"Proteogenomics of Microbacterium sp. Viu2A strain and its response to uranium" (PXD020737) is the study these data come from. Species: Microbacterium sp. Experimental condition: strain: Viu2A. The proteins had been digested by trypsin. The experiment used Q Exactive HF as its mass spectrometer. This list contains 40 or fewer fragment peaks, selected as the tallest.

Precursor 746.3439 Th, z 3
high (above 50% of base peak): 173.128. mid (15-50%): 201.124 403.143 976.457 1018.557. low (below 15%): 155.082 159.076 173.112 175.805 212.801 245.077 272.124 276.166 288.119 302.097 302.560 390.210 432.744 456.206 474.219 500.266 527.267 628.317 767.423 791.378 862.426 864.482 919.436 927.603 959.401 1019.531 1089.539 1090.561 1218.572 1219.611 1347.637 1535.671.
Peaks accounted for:
a2	173.128
y9	976.457
b2	201.124
internal TGED	403.143
y10	1089.539
y8	919.436
internal TG	159.076
y11	1218.572
y14	1535.671
y4	527.267
y6	791.378
y5	628.317
y12	1347.637
y3	390.210
y2	276.166
y7	862.426
internal TGE	288.119
internal DVG	272.124
internal GED	302.097
internal ED	245.077
Peptide matches: {"TVTGEDVGMEELGGAYTHNTR": "98%"}
Modified residues: none
Molecular formula: C92H145N27O36S
Calculated mass: 2236.0066 Da
Precursor mass error: +1.4 ppm
Share of listed intensity explained: 75%
Measured neutral mass: 2236.010 Da
Order taken from the database: T1-V2, T3-V7, G8-M9, T20-R21